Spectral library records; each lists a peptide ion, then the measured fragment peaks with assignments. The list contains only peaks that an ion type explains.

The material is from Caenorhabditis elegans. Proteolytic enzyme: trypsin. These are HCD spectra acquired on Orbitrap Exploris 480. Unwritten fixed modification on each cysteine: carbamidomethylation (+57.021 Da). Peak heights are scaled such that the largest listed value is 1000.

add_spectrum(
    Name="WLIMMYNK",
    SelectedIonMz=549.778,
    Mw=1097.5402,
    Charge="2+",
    mz_values=np.array([272.175, 159.091, 799.375, 129.102, 555.259, 300.168, 686.299, 424.220, 136.075, 245.131, 147.112, 261.155]),
    intensity_values=np.array([1000, 984, 746, 479, 384, 321, 312, 273, 258, 255, 213, 165]),
    assignment=["a2", "immonium W", "y6", "y1-H2O", "y4", "b2", "y5", "y3", "immonium Y", "internal IM", "y1", "y2"]
)
Estimated confidence: confident, 99%